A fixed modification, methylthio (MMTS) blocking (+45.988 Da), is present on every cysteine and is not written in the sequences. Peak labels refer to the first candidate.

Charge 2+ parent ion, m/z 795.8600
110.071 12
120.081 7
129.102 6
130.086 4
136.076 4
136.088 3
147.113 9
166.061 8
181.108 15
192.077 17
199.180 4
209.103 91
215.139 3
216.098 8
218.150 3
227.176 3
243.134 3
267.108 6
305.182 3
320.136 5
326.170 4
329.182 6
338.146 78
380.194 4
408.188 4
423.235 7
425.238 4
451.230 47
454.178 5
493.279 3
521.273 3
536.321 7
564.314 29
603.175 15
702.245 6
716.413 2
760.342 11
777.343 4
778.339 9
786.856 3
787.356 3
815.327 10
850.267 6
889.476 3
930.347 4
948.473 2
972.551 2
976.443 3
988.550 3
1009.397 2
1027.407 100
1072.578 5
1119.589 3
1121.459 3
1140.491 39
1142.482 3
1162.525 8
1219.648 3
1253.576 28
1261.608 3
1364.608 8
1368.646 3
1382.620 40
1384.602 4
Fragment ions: 1027.407 -> y9, 209.103 -> b2, 338.146 -> b3, 451.230 -> b4, 1382.620 -> y12, 1140.491 -> y10, 564.314 -> b5, 1253.576 -> y11, 603.175 -> y5, 181.108 -> a2, 110.071 -> imm. H, 760.342 -> y13^2+, 815.327 -> y7, 147.113 -> y1, 1364.608 -> y12-H2O, 536.321 -> a5, 423.235 -> a4, 267.108 -> internal HE, 702.245 -> y6, 129.102 -> y1-H2O, 454.178 -> y4, 320.136 -> b3-H2O, 199.180 -> internal IL-CO, 326.170 -> internal LPD, 130.086 -> y1-NH3, 930.347 -> y8, 380.194 -> internal HEI, 425.238 -> internal PDLV, 889.476 -> b8, 227.176 -> internal IL, 787.356 -> precursor-H2O^2+ iso1, 786.856 -> precursor-H2O^2+, 493.279 -> internal HEIL, 305.182 -> y3, 218.150 -> y2, 988.550 -> b9, 243.134 -> internal EI, 215.139 -> internal EI-CO, 1009.397 -> y9-H2O
Peptide: AHEILPDLVCCSAK
How sure: very high
Calculated mass: 1589.7074 Da
Mass error: -1.2 ppm
Intensity explained: 84%
Backbone bonds with an ion: 13 of 13
Organism: Rattus norvegicus
Observed mass: 1589.705 Da
Residues the ladder does not order: none

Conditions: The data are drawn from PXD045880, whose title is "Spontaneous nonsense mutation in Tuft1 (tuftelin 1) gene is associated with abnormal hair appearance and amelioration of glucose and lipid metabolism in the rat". The sample was prepared from Rattus norvegicus. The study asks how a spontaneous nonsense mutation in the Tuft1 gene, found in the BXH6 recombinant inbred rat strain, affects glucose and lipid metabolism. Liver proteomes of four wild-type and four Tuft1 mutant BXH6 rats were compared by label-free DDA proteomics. Sample details: strain: BXH6 recombinant inbred; material: liver; genotype: wild type. Digest: trypsin. MS instrument: Orbitrap Exploris 480 | fragmentation: HCD.